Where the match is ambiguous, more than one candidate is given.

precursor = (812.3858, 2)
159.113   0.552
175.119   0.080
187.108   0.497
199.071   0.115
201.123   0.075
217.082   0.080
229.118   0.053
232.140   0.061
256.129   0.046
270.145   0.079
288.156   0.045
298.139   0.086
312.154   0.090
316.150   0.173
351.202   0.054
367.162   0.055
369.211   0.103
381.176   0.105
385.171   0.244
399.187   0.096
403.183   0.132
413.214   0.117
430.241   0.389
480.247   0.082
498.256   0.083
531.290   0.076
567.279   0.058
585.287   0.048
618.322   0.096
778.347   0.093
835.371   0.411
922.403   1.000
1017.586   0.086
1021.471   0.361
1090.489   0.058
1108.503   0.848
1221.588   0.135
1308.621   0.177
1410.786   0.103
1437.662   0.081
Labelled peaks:
175.12,y1 +R
232.14,y2 +G
430.24,y4 +PT
531.29,y5 +T
618.32,y6 +S
778.35,y7 +C(cam)
835.37,y8 +G
922.40,y9 +S
1021.47,y10 +V
1108.50,y11 +S
1221.59,y12 +L
1308.62,y13 +S
1437.66,y14 +E
187.11,b2 +SV
316.15,b3 +E
403.18,b4 +S
413.21,y4-NH3
1090.49,y11-H2O
298.14,b3-H2O
385.17,b4-H2O
498.26,b5-H2O
585.29,b6-H2O
159.11,a2
288.16,a3
199.07,int ES-H2O
201.12,int SL
217.08,int ES
229.12,int VE
256.13,int PTG
Best match: SVESLSVSGC(cam)STPTGR
Reliability: firm
Alternatives: none
Precursor error: +0.0 ppm; Intensity explained: 87%; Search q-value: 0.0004

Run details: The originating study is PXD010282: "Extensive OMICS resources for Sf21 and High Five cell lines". Organisms in this study: Spodoptera frugiperda and Trichoplusia ni. Experimental condition: strain: Sf21; material: cells; extract: tryptic peptides, high pH reversed-phase prefractionated; method: MaxQuant Andromeda peak list, HCD FTMS. The proteins had been digested by trypsin. The peak lists were processed by MaxQuant, which moves fragments of known charge to their 1+ m/z.